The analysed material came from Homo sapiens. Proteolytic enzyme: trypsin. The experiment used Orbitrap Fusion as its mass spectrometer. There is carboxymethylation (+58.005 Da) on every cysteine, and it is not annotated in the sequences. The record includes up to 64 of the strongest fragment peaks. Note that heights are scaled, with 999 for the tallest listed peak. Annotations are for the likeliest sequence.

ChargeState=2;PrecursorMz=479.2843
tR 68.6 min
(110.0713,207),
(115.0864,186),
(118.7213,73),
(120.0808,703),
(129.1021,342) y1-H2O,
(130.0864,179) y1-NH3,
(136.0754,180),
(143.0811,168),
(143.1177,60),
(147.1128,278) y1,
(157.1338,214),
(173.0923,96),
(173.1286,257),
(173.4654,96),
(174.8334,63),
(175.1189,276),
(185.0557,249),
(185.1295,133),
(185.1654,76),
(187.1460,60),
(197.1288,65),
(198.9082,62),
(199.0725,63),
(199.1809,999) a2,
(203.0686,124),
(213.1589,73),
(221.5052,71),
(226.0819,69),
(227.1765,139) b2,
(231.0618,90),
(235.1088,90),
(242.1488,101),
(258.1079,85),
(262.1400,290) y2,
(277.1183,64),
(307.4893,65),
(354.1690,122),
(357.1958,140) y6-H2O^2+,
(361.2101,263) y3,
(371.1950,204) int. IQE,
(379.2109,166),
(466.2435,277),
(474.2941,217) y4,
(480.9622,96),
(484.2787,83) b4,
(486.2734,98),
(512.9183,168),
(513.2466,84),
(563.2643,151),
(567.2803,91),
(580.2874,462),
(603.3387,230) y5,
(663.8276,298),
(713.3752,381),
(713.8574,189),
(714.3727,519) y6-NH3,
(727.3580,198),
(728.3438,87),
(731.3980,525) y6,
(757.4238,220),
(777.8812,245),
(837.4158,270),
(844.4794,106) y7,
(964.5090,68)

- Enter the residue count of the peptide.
  8 amino acid residues.

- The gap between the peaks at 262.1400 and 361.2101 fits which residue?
  The gap is 99.0701, which matches valine (V), residue mass 99.0684.

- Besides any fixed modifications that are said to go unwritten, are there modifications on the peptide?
  Modifications to report: none.

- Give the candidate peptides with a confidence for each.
  LIQEIVDK - firm